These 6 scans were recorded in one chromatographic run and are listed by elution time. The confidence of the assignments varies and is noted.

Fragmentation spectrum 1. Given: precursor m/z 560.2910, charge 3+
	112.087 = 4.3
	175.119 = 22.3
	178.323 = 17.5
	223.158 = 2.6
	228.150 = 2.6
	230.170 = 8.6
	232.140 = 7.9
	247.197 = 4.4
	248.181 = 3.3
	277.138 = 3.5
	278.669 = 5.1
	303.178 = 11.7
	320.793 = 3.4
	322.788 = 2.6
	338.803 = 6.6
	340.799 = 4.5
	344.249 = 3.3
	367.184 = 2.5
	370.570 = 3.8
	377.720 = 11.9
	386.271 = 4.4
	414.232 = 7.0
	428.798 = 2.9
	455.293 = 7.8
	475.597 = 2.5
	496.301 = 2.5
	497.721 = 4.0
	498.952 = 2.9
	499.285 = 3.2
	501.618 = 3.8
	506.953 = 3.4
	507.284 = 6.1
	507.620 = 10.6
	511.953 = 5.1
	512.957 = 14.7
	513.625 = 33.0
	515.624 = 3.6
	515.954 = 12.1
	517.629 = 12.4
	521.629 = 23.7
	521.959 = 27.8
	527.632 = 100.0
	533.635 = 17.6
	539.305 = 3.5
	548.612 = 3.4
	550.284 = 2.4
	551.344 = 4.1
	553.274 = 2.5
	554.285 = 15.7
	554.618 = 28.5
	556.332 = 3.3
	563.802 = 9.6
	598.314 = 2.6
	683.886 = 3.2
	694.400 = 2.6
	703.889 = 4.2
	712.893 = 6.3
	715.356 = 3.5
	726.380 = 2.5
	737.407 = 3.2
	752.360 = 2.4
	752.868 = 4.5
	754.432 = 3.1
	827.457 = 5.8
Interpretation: [+229.1629]-RS[+79.9663]PTSSPTPQRR [good, 90%]
Matched peaks:
m/z 175.119: y1
m/z 556.332: y4
m/z 278.669: y4++
m/z 754.432: y6
m/z 377.720: y6++
m/z 563.802: y10++
m/z 386.271: b1
m/z 553.274: b2
m/z 277.138: b2++
m/z 539.305: y4-NH3
m/z 737.407: y6-NH3
m/z 598.314: y11-H3PO4++
m/z 455.293: b2-H3PO4
m/z 228.150: b2-H3PO4++
m/z 367.184: b4-H2O++
m/z 827.457: b6-H3PO4
m/z 414.232: b6-H3PO4++
m/z 703.889: b11-H3PO4++
m/z 527.632: precursor-H3PO4+++
m/z 554.285: precursor-H2O+++
m/z 554.618: precursor-NH3+++
m/z 112.087: imm(R-NH3)
m/z 230.170: tag ion

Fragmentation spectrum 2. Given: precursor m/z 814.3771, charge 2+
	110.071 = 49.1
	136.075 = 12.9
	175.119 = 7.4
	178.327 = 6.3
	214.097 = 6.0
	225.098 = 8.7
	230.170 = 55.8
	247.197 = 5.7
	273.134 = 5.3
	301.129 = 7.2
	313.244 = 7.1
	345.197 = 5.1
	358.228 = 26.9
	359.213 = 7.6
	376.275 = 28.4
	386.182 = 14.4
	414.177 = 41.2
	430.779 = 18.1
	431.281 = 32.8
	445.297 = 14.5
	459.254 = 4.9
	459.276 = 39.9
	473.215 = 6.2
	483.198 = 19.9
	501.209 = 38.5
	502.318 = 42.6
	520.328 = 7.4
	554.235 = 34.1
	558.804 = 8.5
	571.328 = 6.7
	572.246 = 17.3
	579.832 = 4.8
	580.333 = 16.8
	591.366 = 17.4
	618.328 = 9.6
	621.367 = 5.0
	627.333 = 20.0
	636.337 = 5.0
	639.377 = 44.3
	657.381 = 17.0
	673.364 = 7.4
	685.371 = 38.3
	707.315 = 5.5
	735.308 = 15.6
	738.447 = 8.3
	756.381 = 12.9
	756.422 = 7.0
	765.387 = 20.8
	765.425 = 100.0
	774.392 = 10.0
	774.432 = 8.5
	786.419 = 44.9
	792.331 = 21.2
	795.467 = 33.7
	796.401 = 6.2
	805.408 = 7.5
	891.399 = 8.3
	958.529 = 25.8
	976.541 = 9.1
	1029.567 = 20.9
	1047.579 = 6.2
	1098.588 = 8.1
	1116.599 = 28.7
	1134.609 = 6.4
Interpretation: [+42.0106]-AYHSAYGVHGS[+79.9663]K[+229.1629] [firm, 99%]
Matched peaks:
m/z 376.275: y1
m/z 414.177: b3
m/z 501.209: b4
m/z 572.246: b5
m/z 735.308: b6
m/z 792.331: b7
m/z 891.399: b8
m/z 445.297: y2-H3PO4
m/z 502.318: y3-H3PO4
m/z 639.377: y4-H3PO4
m/z 738.447: y5-H3PO4
m/z 795.467: y6-H3PO4
m/z 958.529: y7-H3PO4
m/z 1029.567: y8-H3PO4
m/z 1116.599: y9-H3PO4
m/z 558.804: y9-H3PO4++
m/z 627.333: y10-H3PO4++
m/z 483.198: b4-H2O
m/z 554.235: b5-H2O
m/z 386.182: a3
m/z 473.215: a4
m/z 707.315: a6
m/z 765.387: precursor-H3PO4++
m/z 225.098: HS internal
m/z 273.134: YH-CO internal
m/z 301.129: YH internal
m/z 110.071: imm(H)
m/z 136.075: imm(Y)
m/z 230.170: tag ion

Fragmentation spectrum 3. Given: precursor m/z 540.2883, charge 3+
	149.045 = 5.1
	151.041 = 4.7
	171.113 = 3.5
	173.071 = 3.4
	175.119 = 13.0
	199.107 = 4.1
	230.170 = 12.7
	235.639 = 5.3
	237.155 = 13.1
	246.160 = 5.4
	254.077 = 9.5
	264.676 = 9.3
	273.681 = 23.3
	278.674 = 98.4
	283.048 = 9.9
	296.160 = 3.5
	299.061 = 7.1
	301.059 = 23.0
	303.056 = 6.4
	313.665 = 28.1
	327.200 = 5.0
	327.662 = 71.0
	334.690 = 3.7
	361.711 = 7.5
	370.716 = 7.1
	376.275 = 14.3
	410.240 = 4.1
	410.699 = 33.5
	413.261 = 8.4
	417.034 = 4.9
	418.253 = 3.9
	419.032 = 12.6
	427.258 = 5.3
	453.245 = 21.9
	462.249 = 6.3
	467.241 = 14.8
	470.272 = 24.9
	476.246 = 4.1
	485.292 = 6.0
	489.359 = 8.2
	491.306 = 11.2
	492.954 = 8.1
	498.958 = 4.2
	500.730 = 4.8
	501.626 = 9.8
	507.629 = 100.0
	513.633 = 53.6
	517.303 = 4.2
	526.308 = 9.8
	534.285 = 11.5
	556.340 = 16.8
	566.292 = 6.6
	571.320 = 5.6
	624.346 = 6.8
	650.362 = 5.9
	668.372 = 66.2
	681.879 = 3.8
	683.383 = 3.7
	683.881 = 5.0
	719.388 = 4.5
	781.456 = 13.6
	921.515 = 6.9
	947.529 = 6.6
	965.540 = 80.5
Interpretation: [+229.1629]-SRT[+79.9663]PSLPTPPTR [firm, 98%]
Matched peaks:
m/z 175.119: y1
m/z 470.272: y4
m/z 235.639: y4++
m/z 571.320: y5
m/z 668.372: y6
m/z 334.690: y6++
m/z 781.456: y7
m/z 965.540: y9
m/z 237.155: b2++
m/z 327.662: b3++
m/z 476.246: b6++
m/z 453.245: y4-NH3
m/z 650.362: y6-H2O
m/z 947.529: y9-H2O
m/z 556.340: b3-H3PO4
m/z 278.674: b3-H3PO4++
m/z 327.200: b4-H3PO4++
m/z 370.716: b5-H3PO4++
m/z 410.699: b5-H2O++
m/z 427.258: b6-H3PO4++
m/z 467.241: b6-H2O++
m/z 526.308: b8-H3PO4++
m/z 566.292: b8-H2O++
m/z 507.629: precursor-H3PO4+++
m/z 534.285: precursor-H2O+++
m/z 171.113: PT-CO internal
m/z 199.107: PT internal
m/z 296.160: PTP internal
m/z 230.170: tag ion

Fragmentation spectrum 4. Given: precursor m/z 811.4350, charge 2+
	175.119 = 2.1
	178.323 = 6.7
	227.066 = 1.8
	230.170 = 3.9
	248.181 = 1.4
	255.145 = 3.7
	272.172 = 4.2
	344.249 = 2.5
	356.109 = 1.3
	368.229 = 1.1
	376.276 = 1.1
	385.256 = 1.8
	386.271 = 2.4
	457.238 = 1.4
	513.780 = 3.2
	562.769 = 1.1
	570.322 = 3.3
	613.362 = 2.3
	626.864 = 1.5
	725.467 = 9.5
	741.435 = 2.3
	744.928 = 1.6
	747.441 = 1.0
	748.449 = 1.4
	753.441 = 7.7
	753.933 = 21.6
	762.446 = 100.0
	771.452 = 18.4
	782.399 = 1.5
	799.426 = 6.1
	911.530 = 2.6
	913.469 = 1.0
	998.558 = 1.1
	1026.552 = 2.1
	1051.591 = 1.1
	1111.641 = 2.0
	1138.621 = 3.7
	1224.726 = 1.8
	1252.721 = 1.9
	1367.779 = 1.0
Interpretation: [+229.1629]-RS[+79.9663]ASADNLILPR [fair, 70%]; or [+229.1629]-RSAS[+79.9663]ADNLILPR [speculative, 30%]
These differ only in where the modification sits.
Matched peaks for the first candidate:
m/z 175.119: y1
m/z 272.172: y2
m/z 385.256: y3
m/z 725.467: y6
m/z 911.530: y8
m/z 998.558: y9
m/z 386.271: b1
m/z 562.769: b8++
m/z 255.145: y2-NH3
m/z 368.229: y3-NH3
m/z 1051.591: y10-H2O
m/z 1138.621: y11-H3PO4
m/z 613.362: b4-H3PO4
m/z 799.426: b6-H3PO4
m/z 913.469: b7-H3PO4
m/z 457.238: b7-H3PO4++
m/z 1026.552: b8-H3PO4
m/z 513.780: b8-H3PO4++
m/z 570.322: b9-H3PO4++
m/z 1252.721: b10-H3PO4
m/z 626.864: b10-H3PO4++
m/z 762.446: precursor-H3PO4++
m/z 230.170: tag ion

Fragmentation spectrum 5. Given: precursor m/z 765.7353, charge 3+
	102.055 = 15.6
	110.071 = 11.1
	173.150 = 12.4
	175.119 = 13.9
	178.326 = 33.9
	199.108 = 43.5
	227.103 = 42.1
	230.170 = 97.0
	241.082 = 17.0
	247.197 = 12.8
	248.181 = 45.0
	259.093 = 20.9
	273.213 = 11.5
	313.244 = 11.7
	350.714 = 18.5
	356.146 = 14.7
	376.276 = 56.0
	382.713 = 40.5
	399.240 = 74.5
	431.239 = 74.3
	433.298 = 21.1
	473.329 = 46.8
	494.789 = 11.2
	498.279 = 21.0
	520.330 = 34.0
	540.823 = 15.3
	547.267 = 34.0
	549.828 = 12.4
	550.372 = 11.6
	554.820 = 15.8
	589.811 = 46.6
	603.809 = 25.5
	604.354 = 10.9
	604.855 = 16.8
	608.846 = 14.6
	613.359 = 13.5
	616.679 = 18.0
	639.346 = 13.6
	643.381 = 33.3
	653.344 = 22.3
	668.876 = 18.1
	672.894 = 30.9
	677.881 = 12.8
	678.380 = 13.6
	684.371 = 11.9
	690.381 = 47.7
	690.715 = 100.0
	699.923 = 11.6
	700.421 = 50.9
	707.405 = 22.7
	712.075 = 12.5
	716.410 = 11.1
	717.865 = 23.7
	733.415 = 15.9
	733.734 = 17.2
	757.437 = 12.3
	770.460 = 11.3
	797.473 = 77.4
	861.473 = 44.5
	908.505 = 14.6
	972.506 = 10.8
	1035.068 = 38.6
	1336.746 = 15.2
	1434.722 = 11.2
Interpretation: [+229.1629]-SRS[+79.9663]LPENIVEPPM[+15.9949]SGK[+229.1629] [fair, 80%]; or [+229.1629]-S[+79.9663]RSLPENIVEPPM[+15.9949]SGK[+229.1629] [speculative, 15%]
These differ only in where the modification sits.
Matched peaks for the first candidate:
m/z 376.276: y1
m/z 433.298: y2
m/z 520.330: y3
m/z 382.713: y5++
m/z 861.473: y6
m/z 431.239: y6++
m/z 547.267: b7++
m/z 603.809: b8++
m/z 653.344: b9++
m/z 1434.722: b10
m/z 717.865: b10++
m/z 700.421: y5-CH4SO
m/z 350.714: y5-CH4SO++
m/z 797.473: y6-CH4SO
m/z 399.240: y6-CH4SO++
m/z 972.506: y7-H2O
m/z 498.279: b7-H3PO4++
m/z 554.820: b8-H3PO4++
m/z 604.354: b9-H3PO4++
m/z 1336.746: b10-H3PO4
m/z 668.876: b10-H3PO4++
m/z 102.055: imm(E)
m/z 230.170: tag ion

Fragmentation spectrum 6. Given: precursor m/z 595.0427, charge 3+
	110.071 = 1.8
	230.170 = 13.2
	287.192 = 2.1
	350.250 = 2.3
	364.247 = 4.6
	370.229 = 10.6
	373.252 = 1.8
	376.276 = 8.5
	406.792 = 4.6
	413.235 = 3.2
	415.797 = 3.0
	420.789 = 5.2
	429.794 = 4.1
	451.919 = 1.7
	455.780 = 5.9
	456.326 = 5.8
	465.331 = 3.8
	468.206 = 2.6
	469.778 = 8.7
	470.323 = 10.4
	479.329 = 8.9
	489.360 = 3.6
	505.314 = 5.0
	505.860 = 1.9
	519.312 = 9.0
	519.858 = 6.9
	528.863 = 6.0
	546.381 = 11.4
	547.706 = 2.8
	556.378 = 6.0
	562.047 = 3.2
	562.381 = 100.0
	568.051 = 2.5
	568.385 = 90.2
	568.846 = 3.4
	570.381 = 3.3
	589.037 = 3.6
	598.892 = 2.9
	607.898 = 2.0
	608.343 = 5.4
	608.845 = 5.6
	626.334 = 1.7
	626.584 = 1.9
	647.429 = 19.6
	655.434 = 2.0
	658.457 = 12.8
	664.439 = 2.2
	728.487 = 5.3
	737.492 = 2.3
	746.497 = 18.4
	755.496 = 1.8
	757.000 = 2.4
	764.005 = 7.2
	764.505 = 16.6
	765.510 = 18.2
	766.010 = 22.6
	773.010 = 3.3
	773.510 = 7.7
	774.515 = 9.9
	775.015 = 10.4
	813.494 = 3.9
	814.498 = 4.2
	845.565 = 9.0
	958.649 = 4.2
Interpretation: [+229.1629]-GT[+79.9663]K[+229.1629]LVVTGLK[+229.1629] [firm, 99%]
Matched peaks:
m/z 376.276: y1
m/z 489.360: y2
m/z 546.381: y3
m/z 647.429: y4
m/z 746.497: y5
m/z 845.565: y6
m/z 958.649: y7
m/z 658.457: y8++
m/z 287.192: b1
m/z 468.206: b2
m/z 413.235: b3++
m/z 469.778: b4++
m/z 519.312: b5++
m/z 568.846: b6++
m/z 728.487: y5-H2O
m/z 370.229: b2-H3PO4
m/z 364.247: b3-H3PO4++
m/z 420.789: b4-H3PO4++
m/z 470.323: b5-H3PO4++
m/z 519.858: b6-H3PO4++
m/z 570.381: b7-H3PO4++
m/z 598.892: b8-H3PO4++
m/z 655.434: b9-H3PO4++
m/z 562.381: precursor-H3PO4+++
m/z 589.037: precursor-H2O+++
m/z 230.170: tag ion

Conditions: The specimen is from Mus musculus. The sample: strain: C57BL/6J; material: quadriceps muscle; extract: TiO2 phosphopeptide enrichment (acetyl-lysine flow-through); sex: male; mixed groups: young, aged, aged + Corylin, pooled reference. Digest: trypsin. Mass spectrometer: Orbitrap Fusion Lumos.